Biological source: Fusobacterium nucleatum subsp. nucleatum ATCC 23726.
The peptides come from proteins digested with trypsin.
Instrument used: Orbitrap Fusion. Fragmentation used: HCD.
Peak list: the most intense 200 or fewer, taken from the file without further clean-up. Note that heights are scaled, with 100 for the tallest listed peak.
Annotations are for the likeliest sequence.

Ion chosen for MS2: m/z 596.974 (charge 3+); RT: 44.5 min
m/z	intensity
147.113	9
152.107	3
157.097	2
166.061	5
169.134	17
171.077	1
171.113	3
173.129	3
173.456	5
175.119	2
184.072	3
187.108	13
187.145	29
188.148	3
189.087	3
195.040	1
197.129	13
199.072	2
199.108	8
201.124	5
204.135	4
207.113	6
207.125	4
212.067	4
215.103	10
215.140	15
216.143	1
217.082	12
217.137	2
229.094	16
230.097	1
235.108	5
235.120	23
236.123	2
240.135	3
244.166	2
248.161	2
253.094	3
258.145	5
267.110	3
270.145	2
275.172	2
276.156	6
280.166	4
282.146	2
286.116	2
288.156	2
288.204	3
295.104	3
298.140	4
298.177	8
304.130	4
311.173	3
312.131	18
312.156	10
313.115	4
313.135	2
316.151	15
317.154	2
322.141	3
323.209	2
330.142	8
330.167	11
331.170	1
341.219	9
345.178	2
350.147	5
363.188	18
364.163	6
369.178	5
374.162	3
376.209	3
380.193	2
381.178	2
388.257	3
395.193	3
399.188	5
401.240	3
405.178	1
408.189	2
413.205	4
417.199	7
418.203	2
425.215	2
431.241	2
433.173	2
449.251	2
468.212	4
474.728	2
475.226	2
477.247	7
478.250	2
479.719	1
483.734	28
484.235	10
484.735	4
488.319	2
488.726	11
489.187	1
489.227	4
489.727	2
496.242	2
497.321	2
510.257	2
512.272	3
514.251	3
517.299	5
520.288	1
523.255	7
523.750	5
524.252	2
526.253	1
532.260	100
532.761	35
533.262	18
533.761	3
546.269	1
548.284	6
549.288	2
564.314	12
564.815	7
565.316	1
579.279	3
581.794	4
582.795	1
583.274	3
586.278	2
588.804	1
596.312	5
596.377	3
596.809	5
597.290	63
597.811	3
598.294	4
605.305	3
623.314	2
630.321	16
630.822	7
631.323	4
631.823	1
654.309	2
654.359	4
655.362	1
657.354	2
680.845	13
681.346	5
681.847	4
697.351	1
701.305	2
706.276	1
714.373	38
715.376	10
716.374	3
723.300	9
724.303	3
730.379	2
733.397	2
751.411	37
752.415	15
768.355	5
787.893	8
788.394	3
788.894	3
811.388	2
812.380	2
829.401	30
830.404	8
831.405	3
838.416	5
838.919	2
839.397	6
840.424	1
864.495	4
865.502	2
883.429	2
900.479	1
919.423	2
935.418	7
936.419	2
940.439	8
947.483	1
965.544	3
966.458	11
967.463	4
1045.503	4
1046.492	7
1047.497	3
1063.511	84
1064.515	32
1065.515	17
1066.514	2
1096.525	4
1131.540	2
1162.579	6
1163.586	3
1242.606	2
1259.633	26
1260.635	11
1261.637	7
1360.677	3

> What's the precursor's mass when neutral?
Evaluating 3 × (m/z − 1.00728) gives 1787.900 Da.

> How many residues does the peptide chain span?
Its length is 16 residues.

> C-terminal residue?
Lysine (K).

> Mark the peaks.
147.113 is y1 +K; 244.166 is y2 +P; 341.219 is y3 +P; 171.113 is y3^2; 497.321 is y4 +R; 657.354 is y5 +C[+57.0215]; 714.373 is y6 +G; 829.401 is y7 +N[+0.9840]; 966.458 is y8 +H; 483.734 is y8^2; 1063.511 is y9 +P; 532.260 is y9^2; 1162.579 is y10 +V; 581.794 is y10^2; 1259.633 is y11 +P; 630.321 is y11^2; 1360.677 is y12 +T; 680.845 is y12^2; 730.379 is y13^2 +V; 787.893 is y14^2 +D; 838.416 is y15^2 +T; 215.140 is b2 +IT; 330.167 is b3 +D; 323.209 is y3-18; 697.351 is y6-17; 812.380 is y7-17; 1046.492 is y9-17; 523.750 is y9-17^2; 1242.606 is y11-17; 197.129 is b2-18; 312.156 is b3-18; 512.272 is b5-18; 187.145 is a2; 173.129 is internal VT-28; 187.108 is internal DV-28; 189.087 is internal TD-28; 199.072 is internal TD-18; 199.108 is internal TP; 201.124 is internal VT; 207.125 is internal PH-28; 215.103 is internal DV; 217.082 is internal TD; 235.120 is internal PH; 253.094 is internal HN[+0.9840]; 280.166 is internal VTP-18; 298.140 is internal TDV-18; 298.177 is internal VTP; 316.151 is internal TDV; 350.147 is internal PHN[+0.9840]; 374.162 is internal GC[+57.0215]R; 413.205 is internal DVTP; 417.199 is internal TDVT; 431.241 is internal PVPH; 489.187 is internal N[+0.9840]GC[+57.0215]R; 546.269 is internal PVPHN[+0.9840]; 723.300 is internal PHN[+0.9840]GC[+57.0215]R; 188.148 is a2+i; 216.143 is b2+i; 236.123 is internal PH+i; 317.154 is internal TDV+i; 331.170 is b3+i; 418.203 is internal TDVT+i; 484.235 is y8^2+i; 484.735 is y8^2+2i; 524.252 is y9-17^2+i; 532.761 is y9^2+i; 533.262 is y9^2+2i; 533.761 is y9^2+3i; 630.822 is y11^2+i; 631.323 is y11^2+2i; 631.823 is y11^2+3i; 681.346 is y12^2+i; 681.847 is y12^2+2i; 715.376 is y6+i; 716.374 is y6+2i; 724.303 is internal PHN[+0.9840]GC[+57.0215]R+i; 788.394 is y14^2+i; 788.894 is y14^2+2i; 830.404 is y7+i; 831.405 is y7+2i; 838.919 is y15^2+i; 967.463 is y8+i; 1047.497 is y9-17+i; 1064.515 is y9+i; 1065.515 is y9+2i; 1066.514 is y9+3i; 1163.586 is y10+i; 1260.635 is y11+i; 1261.637 is y11+2i

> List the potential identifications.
{"ITDVTPVPHN[+0.9840]GC[+57.0215]RPPK": "99%"}